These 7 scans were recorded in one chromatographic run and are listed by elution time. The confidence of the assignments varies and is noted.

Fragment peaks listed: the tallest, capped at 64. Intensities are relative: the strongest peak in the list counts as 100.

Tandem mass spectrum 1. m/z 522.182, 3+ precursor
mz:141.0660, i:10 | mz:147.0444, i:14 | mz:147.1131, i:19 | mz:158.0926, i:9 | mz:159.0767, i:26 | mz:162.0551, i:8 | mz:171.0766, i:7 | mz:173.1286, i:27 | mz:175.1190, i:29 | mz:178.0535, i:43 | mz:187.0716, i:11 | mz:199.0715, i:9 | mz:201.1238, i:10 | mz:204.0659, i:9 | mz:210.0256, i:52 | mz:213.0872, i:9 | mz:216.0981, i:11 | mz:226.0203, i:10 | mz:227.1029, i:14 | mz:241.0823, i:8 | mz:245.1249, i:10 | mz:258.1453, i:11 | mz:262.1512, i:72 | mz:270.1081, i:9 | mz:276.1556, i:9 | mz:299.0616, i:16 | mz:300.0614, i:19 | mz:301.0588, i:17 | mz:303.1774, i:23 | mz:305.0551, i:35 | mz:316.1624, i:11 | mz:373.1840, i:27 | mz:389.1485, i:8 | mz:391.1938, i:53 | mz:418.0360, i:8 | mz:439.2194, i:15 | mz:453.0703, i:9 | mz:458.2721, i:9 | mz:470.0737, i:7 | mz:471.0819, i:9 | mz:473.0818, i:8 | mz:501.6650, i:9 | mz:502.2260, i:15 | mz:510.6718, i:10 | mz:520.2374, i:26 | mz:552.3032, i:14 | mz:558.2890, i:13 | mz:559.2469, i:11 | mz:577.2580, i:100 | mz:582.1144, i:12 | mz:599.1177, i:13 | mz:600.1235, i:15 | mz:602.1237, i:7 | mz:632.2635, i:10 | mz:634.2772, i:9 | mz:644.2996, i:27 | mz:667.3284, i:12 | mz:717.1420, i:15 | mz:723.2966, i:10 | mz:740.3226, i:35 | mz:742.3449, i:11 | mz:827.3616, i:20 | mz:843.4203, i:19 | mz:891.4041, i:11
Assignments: b2-H2O (141.07), y1-NH3 (158.09), b2 (159.08), y1 (175.12), y2-NH3 (245.12), y2 (262.15), y3-H2O (373.18), y3 (391.19), b4 (470.07), y4-H2O (502.23), y4 (520.24), y5-H2O (559.25), y5 (577.26), b5 (599.12), y6-NH3 (723.30), y6 (740.32)
First choice: ASEEEPEYGEESR and an iron(III) ion in place of three protons (+52.911 Da), position not fixed by the fragments (prob. 90%)
Precursor neutral mass: 1563.524 Da

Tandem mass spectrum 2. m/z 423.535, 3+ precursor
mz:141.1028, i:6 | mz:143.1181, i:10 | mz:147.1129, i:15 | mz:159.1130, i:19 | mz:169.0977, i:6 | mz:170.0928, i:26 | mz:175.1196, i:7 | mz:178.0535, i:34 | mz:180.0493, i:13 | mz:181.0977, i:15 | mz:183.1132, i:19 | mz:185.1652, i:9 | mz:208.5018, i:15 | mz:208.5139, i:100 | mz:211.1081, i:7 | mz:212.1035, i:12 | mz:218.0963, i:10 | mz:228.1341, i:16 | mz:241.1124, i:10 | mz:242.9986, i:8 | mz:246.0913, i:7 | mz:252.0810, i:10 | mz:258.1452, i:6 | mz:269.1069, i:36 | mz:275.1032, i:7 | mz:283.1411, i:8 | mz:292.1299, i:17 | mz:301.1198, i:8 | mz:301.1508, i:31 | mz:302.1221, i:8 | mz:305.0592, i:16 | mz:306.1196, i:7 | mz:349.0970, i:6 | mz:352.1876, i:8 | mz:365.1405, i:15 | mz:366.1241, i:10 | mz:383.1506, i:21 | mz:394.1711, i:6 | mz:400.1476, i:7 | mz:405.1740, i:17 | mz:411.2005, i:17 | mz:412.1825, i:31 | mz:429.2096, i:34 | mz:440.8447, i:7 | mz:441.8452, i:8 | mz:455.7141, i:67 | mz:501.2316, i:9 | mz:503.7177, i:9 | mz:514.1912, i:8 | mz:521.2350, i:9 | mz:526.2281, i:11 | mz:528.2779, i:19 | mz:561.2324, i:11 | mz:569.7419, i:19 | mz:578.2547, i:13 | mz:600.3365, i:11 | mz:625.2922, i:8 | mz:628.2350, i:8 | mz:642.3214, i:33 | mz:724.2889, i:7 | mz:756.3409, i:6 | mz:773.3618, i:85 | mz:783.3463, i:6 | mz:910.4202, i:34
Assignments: y1 (147.11), b2-NH3 (211.11), int NM-CO (218.10), b2 (228.13), int MH-CO (241.11), int NM (246.09), int MH (269.11), y3-H2O (283.14), y3 (301.15), int NMH (383.15), int MHM (400.15), y4-H2O (411.20), y4-NH3 (412.18), y4 (429.21), y8²⁺ (455.71), int NMHM (514.19), y9²⁺ (521.24), y5 (528.28), y10-NH3²⁺ (569.74), y10²⁺ (578.25), y6-NH3 (625.29), y6 (642.32), b6-NH3 (724.29), y7-NH3 (756.34), y7 (773.36), y8 (910.42)
First choice: LNMHMNVQN(-nh3)GK (prob. 65%); LNMHMNVQ(-nh3)NGK (prob. 5%); none of these (prob. 30%)
Same sequence; the site is what is uncertain.
Precursor neutral mass: 1267.583 Da

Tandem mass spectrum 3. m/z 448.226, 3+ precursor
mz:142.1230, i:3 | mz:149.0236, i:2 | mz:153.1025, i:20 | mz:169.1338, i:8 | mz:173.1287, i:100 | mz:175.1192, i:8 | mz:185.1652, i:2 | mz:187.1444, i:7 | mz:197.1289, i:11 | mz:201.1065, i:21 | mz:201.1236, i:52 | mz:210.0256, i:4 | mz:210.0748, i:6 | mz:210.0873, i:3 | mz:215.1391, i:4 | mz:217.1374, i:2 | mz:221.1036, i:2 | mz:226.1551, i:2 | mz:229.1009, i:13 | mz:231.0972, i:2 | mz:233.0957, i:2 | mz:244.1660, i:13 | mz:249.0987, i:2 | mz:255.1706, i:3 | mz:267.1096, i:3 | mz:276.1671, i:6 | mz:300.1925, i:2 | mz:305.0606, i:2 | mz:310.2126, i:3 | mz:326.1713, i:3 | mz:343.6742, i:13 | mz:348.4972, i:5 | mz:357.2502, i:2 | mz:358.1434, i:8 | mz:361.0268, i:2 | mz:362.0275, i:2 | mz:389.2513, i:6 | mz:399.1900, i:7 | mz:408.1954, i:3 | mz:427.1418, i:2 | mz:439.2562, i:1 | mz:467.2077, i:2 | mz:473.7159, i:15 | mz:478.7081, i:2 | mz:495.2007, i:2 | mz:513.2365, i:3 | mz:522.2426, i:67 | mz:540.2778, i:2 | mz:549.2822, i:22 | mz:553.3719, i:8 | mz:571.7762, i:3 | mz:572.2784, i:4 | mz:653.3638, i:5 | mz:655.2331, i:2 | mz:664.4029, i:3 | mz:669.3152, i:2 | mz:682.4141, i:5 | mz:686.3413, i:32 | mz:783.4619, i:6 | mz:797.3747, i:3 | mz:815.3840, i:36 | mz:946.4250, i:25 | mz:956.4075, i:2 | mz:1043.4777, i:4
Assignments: int VP-CO (169.13), a2 (173.13), y1 (175.12), int IT-CO (187.14), int VP (197.13), int PM-CO (201.11), b2 (201.12), int IT (215.14), int PM (229.10), int EH-H2O (249.10), int EH (267.11), y2 (276.17), b3 (300.19), int LVP (310.21), y5²⁺ (343.67), y8³⁺ (348.50), int PME (358.14), y3 (389.25), y6-H2O²⁺ (399.19), y6²⁺ (408.20), int EHC(cam) (427.14), y7²⁺ (473.72), int PMEH (495.20), y8-H2O²⁺ (513.24), y8²⁺ (522.24), y4 (549.28), y9²⁺ (571.78), y9²⁺ 13C (572.28), int PMEHC(cam) (655.23), y5-NH3 (669.32), y5 (686.34), y6-H2O (797.37), y6 (815.38), y7 (946.43), y8 (1043.48)
First choice: SLVPMEHC(cam)ITR (prob. 99%)
Modifications: carbamidomethylation on C8
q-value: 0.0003
Precursor neutral mass: 1341.656 Da
Termini: one end was not made by the enzyme

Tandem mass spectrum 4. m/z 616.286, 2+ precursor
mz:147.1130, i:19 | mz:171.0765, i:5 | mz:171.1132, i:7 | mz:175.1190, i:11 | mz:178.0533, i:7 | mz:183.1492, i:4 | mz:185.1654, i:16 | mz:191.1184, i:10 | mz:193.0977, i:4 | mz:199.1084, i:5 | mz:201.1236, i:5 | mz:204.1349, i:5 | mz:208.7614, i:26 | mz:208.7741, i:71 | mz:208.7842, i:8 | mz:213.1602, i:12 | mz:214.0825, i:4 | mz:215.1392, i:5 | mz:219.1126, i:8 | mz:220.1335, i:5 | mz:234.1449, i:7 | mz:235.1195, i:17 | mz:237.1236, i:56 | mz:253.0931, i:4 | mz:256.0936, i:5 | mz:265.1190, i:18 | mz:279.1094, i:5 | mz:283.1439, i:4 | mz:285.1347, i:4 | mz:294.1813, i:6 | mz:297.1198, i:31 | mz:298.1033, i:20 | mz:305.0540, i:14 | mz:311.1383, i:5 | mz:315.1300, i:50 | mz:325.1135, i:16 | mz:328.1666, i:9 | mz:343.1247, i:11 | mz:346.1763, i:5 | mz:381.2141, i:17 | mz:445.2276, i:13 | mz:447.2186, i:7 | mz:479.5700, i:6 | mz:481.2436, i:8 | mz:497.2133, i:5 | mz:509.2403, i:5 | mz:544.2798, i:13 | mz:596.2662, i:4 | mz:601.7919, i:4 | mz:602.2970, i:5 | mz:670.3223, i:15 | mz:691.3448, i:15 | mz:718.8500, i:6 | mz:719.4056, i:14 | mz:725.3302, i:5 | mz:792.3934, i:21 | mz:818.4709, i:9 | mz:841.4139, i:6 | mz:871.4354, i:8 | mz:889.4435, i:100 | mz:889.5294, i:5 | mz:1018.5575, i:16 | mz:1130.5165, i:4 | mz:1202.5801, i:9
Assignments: y1 (147.11), a2 (171.08), b3 (256.09), y2 (294.18), a4 (315.13), b4-H2O (325.11), b4 (343.12), y5²⁺ (346.18), y3 (381.21), y7²⁺ (445.23), int PTFY (509.24), y4 (544.28), y5 (691.34), y6 (792.39), y7-H2O (871.44), y7 (889.44), y10 (1130.52)
First choice: TD(-h2o)GSPTFYSFK (prob. 65%); TDGS(-h2o)PTFYSFK (prob. 15%); T(-h2o)DGSPTFYSFK (prob. 10%)
Same sequence; the site is what is uncertain.
Precursor neutral mass: 1230.557 Da

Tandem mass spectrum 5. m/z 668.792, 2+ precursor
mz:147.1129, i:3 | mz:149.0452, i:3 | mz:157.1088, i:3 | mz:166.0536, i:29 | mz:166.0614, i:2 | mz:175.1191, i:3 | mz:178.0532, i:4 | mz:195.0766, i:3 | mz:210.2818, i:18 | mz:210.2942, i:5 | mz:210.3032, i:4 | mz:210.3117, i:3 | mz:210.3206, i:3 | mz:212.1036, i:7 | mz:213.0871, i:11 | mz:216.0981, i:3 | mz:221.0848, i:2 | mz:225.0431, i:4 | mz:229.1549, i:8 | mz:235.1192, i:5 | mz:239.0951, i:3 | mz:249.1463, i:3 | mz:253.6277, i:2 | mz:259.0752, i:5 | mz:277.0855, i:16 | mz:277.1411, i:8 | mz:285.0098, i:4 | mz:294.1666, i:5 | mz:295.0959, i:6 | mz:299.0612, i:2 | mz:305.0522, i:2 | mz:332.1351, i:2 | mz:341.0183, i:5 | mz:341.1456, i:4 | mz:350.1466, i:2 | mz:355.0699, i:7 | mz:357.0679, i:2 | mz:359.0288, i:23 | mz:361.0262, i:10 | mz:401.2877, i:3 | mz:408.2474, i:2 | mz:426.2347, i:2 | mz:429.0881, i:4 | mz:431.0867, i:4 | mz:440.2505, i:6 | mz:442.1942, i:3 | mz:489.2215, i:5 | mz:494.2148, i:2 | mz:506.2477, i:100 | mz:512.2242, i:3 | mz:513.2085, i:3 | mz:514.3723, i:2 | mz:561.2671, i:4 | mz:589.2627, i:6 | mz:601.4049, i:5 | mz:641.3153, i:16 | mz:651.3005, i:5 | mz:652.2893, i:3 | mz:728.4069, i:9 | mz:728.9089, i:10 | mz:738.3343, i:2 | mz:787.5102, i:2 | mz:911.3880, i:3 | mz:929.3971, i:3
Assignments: y1 (166.05), y2-H2O (277.09), y2 (295.10), b4 (442.19), a5 (561.27), b5 (589.26), b9-H2O (911.39), b9 (929.40)
First choice: TPENFPDAGLEM(ox) (prob. 80%); none of these (prob. 20%)
Precursor neutral mass: 1335.569 Da

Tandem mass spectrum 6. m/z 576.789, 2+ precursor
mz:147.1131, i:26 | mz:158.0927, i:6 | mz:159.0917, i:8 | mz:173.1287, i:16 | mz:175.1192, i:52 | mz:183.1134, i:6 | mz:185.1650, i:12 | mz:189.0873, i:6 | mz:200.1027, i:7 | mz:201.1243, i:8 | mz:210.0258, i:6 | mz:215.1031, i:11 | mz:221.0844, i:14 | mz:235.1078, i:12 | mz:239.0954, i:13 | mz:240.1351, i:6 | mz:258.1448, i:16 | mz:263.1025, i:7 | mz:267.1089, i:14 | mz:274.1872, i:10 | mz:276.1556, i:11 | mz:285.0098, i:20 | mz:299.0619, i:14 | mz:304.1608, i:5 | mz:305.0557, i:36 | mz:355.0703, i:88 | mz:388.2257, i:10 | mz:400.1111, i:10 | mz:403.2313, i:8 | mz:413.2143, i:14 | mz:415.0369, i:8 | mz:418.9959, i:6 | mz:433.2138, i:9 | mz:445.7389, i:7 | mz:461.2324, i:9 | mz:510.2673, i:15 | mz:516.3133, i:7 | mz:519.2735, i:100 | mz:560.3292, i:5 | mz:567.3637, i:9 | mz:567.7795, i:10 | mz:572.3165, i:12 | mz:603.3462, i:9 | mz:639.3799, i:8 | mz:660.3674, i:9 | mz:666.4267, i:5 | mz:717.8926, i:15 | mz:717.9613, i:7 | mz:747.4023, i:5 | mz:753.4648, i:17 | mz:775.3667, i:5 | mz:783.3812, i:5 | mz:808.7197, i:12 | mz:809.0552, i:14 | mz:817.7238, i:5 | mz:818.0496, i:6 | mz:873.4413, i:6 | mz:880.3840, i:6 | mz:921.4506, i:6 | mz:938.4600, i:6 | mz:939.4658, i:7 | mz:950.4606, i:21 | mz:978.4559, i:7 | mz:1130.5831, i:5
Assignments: y1-NH3 (158.09), y1 (175.12), a2 (235.11), b2 (263.10), y2 (274.19), b3 (400.11), y8²⁺ (445.74), y9-H2O²⁺ (510.27), y9²⁺ (519.27), y5 (567.36), parent-H2O²⁺ (567.78), y6 (666.43), y7 (753.46), y8-NH3 (873.44), a9 (950.46), b9 (978.46)
First choice: DFDSVPPVVR with a sodium ion in place of a proton (+21.982 Da); the site is not settled (prob. 90%)
Precursor neutral mass: 1151.563 Da

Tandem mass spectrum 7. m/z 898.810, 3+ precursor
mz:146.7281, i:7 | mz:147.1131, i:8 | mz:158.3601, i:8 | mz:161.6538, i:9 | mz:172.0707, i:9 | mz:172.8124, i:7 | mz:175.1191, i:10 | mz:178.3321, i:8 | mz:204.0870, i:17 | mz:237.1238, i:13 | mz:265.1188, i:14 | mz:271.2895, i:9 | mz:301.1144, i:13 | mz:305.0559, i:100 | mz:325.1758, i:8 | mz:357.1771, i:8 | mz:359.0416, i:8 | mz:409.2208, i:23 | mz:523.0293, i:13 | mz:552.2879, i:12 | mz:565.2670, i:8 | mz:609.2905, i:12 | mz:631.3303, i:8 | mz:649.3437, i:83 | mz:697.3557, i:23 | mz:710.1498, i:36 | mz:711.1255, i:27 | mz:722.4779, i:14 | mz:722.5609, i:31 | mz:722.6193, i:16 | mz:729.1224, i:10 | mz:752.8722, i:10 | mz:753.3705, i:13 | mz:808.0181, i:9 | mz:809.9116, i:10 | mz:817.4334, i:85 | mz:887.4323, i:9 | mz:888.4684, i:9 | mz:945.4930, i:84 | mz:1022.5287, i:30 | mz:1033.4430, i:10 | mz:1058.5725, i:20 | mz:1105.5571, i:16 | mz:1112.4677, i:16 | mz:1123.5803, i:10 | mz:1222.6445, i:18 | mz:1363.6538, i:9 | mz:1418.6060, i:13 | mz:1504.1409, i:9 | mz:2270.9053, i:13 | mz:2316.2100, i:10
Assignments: y1 (147.11), int NG (172.07), int NGE (301.11), y6²⁺ (325.18), y8²⁺ (409.22), y6 (649.34), b14²⁺ (697.36), b15-H2O²⁺ (752.87), b15-NH3²⁺ (753.37), b16-NH3²⁺ (809.91), y8 (817.43), y9 (888.47), y10 (945.49), b10 (1022.53), y11 (1058.57), b11-H2O (1105.56), b11 (1123.58), b12 (1222.64)
First choice: LVSDHLNSGVTVNGELIGAPAPPNGHK at M+1 (prob. 90%)
Modifications: none
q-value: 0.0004
Precursor neutral mass: 2693.408 Da (M+1 peak)

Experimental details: The biological material was derived from Mus musculus. Digestion: trypsin. Acquired on Q Exactive HF with HCD.